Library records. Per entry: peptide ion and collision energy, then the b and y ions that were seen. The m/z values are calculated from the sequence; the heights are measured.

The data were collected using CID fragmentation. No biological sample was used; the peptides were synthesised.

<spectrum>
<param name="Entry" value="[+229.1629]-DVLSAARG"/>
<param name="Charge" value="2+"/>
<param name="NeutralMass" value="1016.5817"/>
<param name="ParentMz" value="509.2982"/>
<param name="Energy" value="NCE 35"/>
<productMz>231.13 232.14 303.18 345.20 374.21 444.27 461.25 471.78 557.35 574.33 644.38 673.40 715.42 786.46</productMz>
<relInt>0.010 0.010 0.030 0.510 0.060 0.360 0.160 1.000 0.340 0.300 0.320 0.700 0.470 0.370</relInt>
<ion>"y(5)++" "y(2)" "y(3)" "b(1)" "y(4)" "b(2)" "y(5)" "b(7)++" "b(3)" "y(6)" "b(4)" "y(7)" "b(5)" "b(6)"</ion>
</spectrum>

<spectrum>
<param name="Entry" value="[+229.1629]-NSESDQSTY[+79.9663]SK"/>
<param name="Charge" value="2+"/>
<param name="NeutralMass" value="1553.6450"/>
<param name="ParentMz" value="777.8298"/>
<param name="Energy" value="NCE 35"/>
<productMz>234.14 344.21 397.16 431.25 477.17 560.29 562.71 578.22 647.32 665.25 762.35 793.31 890.41 908.34 977.44 995.37 1078.48 1124.41 1211.45 1321.51 1408.55</productMz>
<relInt>0.030 0.020 0.010 0.050 0.190 0.200 0.020 0.080 0.170 0.250 1.000 0.040 0.210 0.050 0.190 0.100 0.120 0.010 0.040 0.060 0.030</relInt>
<ion>"y(2)" "b(1)" "y(6)++" "b(2)" "y(3)" "b(3)" "y(9)++" "y(4)" "b(4)" "y(5)" "b(5)" "y(6)" "b(6)" "y(7)" "b(7)" "y(8)" "b(8)" "y(9)" "y(10)" "b(9)" "b(10)"</ion>
</spectrum>

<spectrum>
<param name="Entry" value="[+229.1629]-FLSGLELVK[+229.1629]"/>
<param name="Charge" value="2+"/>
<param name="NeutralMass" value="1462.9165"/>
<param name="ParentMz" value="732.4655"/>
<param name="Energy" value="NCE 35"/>
<productMz>359.24 376.28 377.24 475.34 490.32 577.35 588.43 634.38 717.47 747.46 830.55 876.50 887.58 974.61 989.59 1087.69 1088.66</productMz>
<relInt>0.030 0.970 0.920 0.460 0.610 0.420 0.740 0.370 0.530 0.350 0.200 0.930 0.600 1.000 0.620 0.650 0.850</relInt>
<ion>"y(4)++" "y(1)" "b(1)" "y(2)" "b(2)" "b(3)" "y(3)" "b(4)" "y(4)" "b(5)" "y(5)" "b(6)" "y(6)" "y(7)" "b(7)" "y(8)" "b(8)"</ion>
</spectrum>

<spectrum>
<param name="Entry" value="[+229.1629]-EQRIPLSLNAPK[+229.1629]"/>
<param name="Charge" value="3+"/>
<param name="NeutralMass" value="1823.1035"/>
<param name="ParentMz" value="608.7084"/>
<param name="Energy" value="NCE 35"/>
<productMz>237.17 322.19 359.21 376.28 378.73 386.25 427.26 473.33 483.80 487.27 527.32 534.83 544.37 583.86 591.38 640.88 643.37 658.41 669.43 676.40 724.92 733.46 756.46 771.49 858.52 966.59 971.61 1053.63 1068.66 1166.71 1181.75 1280.75 1351.79</productMz>
<relInt>0.073 0.177 0.167 0.198 0.042 0.021 0.042 1.000 0.104 0.031 0.250 0.021 0.208 0.146 0.010 0.562 0.042 0.229 0.052 0.375 0.104 0.500 0.042 0.062 0.083 0.031 0.010 0.031 0.073 0.031 0.021 0.031 0.062</relInt>
<ion>"y(2)++" "b(3)++" "b(1)" "y(1)" "b(4)++" "y(5)++" "b(5)++" "y(2)" "b(6)++" "b(2)" "b(7)++" "y(8)++" "y(3)" "b(8)++" "y(9)++" "b(9)++" "b(3)" "y(4)" "y(10)++" "b(10)++" "b(11)++" "y(11)++" "b(4)" "y(5)" "y(6)" "b(6)" "y(7)" "b(7)" "y(8)" "b(8)" "y(9)" "b(9)" "b(10)"</ion>
</spectrum>

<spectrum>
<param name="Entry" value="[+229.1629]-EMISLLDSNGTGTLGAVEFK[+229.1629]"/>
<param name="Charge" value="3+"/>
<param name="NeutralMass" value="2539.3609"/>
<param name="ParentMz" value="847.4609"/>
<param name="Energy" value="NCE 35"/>
<productMz>359.21 376.28 490.25 496.80 523.34 547.33 575.84 603.34 652.39 654.87 690.37 711.89 751.46 755.41 803.45 812.92 822.49 869.46 879.51 916.54 969.52 992.60 1031.56 1093.65 1118.60 1150.67 1232.64 1251.71 1289.66 1308.74 1390.71 1447.73 1548.78 1661.86</productMz>
<relInt>0.040 0.250 0.030 0.010 0.530 0.020 0.020 0.230 0.670 0.050 0.070 0.040 0.440 0.040 0.200 0.030 1.000 0.010 0.720 0.370 0.010 0.100 0.140 0.040 0.050 0.080 0.090 0.080 0.030 0.010 0.050 0.020 0.020 0.020</relInt>
<ion>"b(1)" "y(1)" "b(2)" "y(7)++" "y(2)" "y(8)++" "y(9)++" "b(3)" "y(3)" "y(11)++" "b(4)" "y(12)++" "y(4)" "y(13)++" "b(5)" "y(14)++" "y(5)" "y(15)++" "y(6)" "b(6)" "y(17)++" "y(7)" "b(7)" "y(8)" "b(8)" "y(9)" "b(9)" "y(10)" "b(10)" "y(11)" "b(11)" "b(12)" "b(13)" "b(14)"</ion>
</spectrum>

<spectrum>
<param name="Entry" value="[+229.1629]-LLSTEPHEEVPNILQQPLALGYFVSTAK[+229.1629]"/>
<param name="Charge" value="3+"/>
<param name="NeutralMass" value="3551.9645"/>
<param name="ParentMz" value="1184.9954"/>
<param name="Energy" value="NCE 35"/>
<productMz>376.28 441.27 447.31 456.34 504.29 522.80 548.36 568.81 607.85 633.33 635.39 643.37 644.42 682.87 699.91 731.39 734.46 748.44 773.46 788.41 812.47 844.96 870.51 876.50 881.53 901.50 933.04 965.53 989.58 1007.57 1029.56 1044.59 1046.60 1078.08 1095.13 1101.61 1134.63 1136.61 1144.66 1170.14 1209.19 1214.70 1226.69 1255.20 1265.66 1273.71 1285.74 1336.73 1342.24 1364.73 1390.76 1398.82 1410.26 1455.28 1459.80 1461.78 1495.87 1549.32 1553.84 1575.82 1589.36 1605.87 1623.93 1688.91 1751.99 1801.99 1865.07 1930.05 1978.16</productMz>
<relInt>0.172 0.017 0.034 0.052 0.034 0.034 0.103 0.069 0.034 0.155 0.207 0.086 0.069 0.103 0.034 0.034 0.121 0.069 0.138 0.086 0.069 0.172 0.052 0.172 0.276 0.121 0.138 0.259 0.103 0.172 0.500 0.276 0.172 0.224 0.845 1.000 0.276 0.138 0.328 0.259 0.103 0.259 0.638 0.310 0.138 0.517 0.241 0.448 0.121 0.535 0.224 0.138 0.259 0.155 0.396 0.069 0.879 0.086 0.069 0.052 0.190 0.103 0.190 0.052 0.172 0.069 0.052 0.052 0.034</relInt>
<ion>"y(1)" "y(6)++" "y(2)" "b(2)" "b(7)++" "y(7)++" "y(3)" "b(8)++" "y(9)++" "b(9)++" "y(4)" "y(10)++" "b(4)" "b(10)++" "y(11)++" "b(11)++" "y(5)" "y(12)++" "b(5)" "b(12)++" "y(13)++" "b(13)++" "b(6)" "y(14)++" "y(6)" "b(14)++" "y(15)++" "b(15)++" "y(16)++" "b(7)" "b(16)++" "y(7)" "y(17)++" "b(17)++" "y(18)++" "y(8)" "b(18)++" "b(8)" "y(19)++" "b(19)++" "y(20)++" "y(9)" "b(20)++" "b(21)++" "b(9)" "y(21)++" "y(10)" "b(22)++" "y(22)++" "b(10)" "y(23)++" "y(11)" "b(23)++" "y(24)++" "b(24)++" "b(11)" "y(12)" "y(26)++" "b(26)++" "b(12)" "b(27)++" "y(27)++" "y(13)" "b(13)" "y(14)" "b(14)" "y(15)" "b(15)" "y(16)"</ion>
</spectrum>

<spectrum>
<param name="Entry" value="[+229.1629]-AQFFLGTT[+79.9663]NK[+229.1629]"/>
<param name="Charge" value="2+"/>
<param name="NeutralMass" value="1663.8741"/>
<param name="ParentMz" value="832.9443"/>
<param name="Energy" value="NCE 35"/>
<productMz>301.21 376.28 429.27 471.75 490.32 545.28 576.33 618.82 671.33 682.84 723.40 772.38 836.49 893.51 942.49 994.56 1089.55 1175.57 1236.62 1289.61 1364.68</productMz>
<relInt>0.120 0.260 0.160 0.100 1.000 0.050 0.220 0.030 0.080 0.050 0.890 0.070 0.140 0.180 0.100 0.160 0.140 0.040 0.060 0.090 0.040</relInt>
<ion>"b(1)" "y(1)" "b(2)" "y(6)++" "y(2)" "y(7)++" "b(3)" "y(8)++" "y(3)" "y(9)++" "b(4)" "y(4)" "b(5)" "b(6)" "y(6)" "b(7)" "y(7)" "b(8)" "y(8)" "b(9)" "y(9)"</ion>
</spectrum>

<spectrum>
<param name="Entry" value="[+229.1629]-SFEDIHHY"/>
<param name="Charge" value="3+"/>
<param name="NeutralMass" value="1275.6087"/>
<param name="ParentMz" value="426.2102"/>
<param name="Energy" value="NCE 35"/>
<productMz>182.08 228.60 285.15 317.20 319.14 342.66 407.18 456.20 464.27 479.75 480.71 548.27 569.28 593.31 684.31 708.34 813.35 821.42 958.48 960.42</productMz>
<relInt>0.470 0.130 1.000 0.080 0.210 0.400 0.100 0.490 0.420 0.140 0.060 0.680 0.150 0.330 0.250 0.790 0.020 0.060 0.080 0.020</relInt>
<ion>"y(1)" "y(3)++" "y(4)++" "b(1)" "y(2)" "y(5)++" "y(6)++" "y(3)" "b(2)" "b(6)++" "y(7)++" "b(7)++" "y(4)" "b(3)" "y(5)" "b(4)" "y(6)" "b(5)" "b(6)" "y(7)"</ion>
</spectrum>

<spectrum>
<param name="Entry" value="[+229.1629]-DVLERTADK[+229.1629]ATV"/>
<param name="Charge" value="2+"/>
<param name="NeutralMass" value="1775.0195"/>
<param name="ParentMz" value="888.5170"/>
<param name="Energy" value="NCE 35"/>
<productMz>345.20 444.27 545.82 557.35 565.31 647.43 666.89 686.39 716.42 743.94 762.46 779.45 829.98 833.49 842.49 934.54 943.54 1014.58 1090.64 1129.61 1219.68 1332.77 1431.84</productMz>
<relInt>0.050 0.050 0.060 0.040 0.050 0.840 0.070 0.160 1.000 0.120 0.040 0.230 0.180 0.030 0.040 0.060 0.010 0.030 0.080 0.940 0.010 0.020 0.030</relInt>
<ion>"b(1)" "b(2)" "y(8)++" "b(3)" "b(8)++" "y(4)" "y(10)++" "b(4)" "y(11)++" "b(9)++" "y(5)" "b(10)++" "b(11)++" "y(6)" "b(5)" "y(7)" "b(6)" "b(7)" "y(8)" "b(8)" "y(9)" "y(10)" "y(11)"</ion>
</spectrum>

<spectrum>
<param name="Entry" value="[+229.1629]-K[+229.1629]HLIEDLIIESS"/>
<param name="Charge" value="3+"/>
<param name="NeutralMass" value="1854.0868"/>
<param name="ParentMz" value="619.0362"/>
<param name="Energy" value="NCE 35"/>
<productMz>193.08 322.12 435.21 475.83 548.29 597.87 654.41 710.95 767.49 832.01 875.53</productMz>
<relInt>0.030 0.040 0.030 0.010 0.010 0.040 0.110 0.640 0.920 1.000 0.030</relInt>
<ion>"y(2)" "y(3)" "y(4)" "b(4)++" "y(5)" "b(6)++" "b(7)++" "b(8)++" "b(9)++" "b(10)++" "b(11)++"</ion>
</spectrum>

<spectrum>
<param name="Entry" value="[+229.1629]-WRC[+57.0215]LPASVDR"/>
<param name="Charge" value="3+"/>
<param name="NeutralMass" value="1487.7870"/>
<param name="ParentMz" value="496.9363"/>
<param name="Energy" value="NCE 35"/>
<productMz>175.12 286.68 322.67 366.69 416.25 423.24 471.76 476.25 507.28 537.28 547.28 550.80 572.35 600.33 644.34 657.84 757.42 845.47 917.45</productMz>
<relInt>0.100 0.040 0.020 0.080 0.020 0.040 0.030 1.000 0.030 0.020 0.040 0.110 0.020 0.050 0.190 0.800 0.020 0.010 0.020</relInt>
<ion>"y(1)" "b(2)++" "y(6)++" "b(3)++" "b(1)" "b(4)++" "b(5)++" "y(4)" "b(6)++" "y(9)++" "y(5)" "b(7)++" "b(2)" "b(8)++" "y(6)" "b(9)++" "y(7)" "b(4)" "y(8)"</ion>
</spectrum>